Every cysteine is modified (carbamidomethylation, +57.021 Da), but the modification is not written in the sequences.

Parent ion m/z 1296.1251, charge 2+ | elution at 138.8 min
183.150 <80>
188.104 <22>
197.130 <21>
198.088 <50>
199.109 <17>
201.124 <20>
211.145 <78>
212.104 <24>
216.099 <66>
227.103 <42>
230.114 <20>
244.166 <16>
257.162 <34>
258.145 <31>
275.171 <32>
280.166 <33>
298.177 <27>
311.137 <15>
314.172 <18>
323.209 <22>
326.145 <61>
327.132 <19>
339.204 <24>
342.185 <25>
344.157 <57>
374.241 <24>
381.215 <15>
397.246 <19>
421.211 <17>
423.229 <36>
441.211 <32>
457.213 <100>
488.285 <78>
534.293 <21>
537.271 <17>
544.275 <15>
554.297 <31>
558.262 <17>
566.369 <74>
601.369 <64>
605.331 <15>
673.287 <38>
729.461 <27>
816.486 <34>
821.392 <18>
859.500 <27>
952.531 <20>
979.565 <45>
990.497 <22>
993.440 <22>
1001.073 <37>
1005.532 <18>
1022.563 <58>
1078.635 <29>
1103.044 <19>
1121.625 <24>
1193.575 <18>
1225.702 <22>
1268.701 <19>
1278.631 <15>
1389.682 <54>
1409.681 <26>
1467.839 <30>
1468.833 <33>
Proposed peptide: NTQPIMDTDGSYFVYSK(+43.01)LNVQK
Chance of being right: 80%
Other candidates: anything else, probability 20%
Neutral mass: 2590.236 Da
Fragment ions:
mz,ion
275.17,y_2
374.24,y_3
488.29,y_4
601.37,y_5
859.50,y_7
1022.56,y_8
1121.63,y_9
1268.70,y_10
216.10,b_2
344.16,b_3
441.21,b_4
554.30,b_5
257.16,y_2-H2O
258.15,y_2-NH3
1005.53,y_8-NH3
198.09,b_2-H2O
326.15,b_3-H2O
327.13,b_3-NH3
537.27,b_5-NH3
188.10,a_2
339.20,QPI internal
342.19,PIM internal
457.21,PIMD internal
558.26,PIMDT internal
673.29,PIMDTD internal

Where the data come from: Proteins were subjected to digestion with trypsin. The fragmentation method was HCD, and the measurements were made on Q Exactive HF.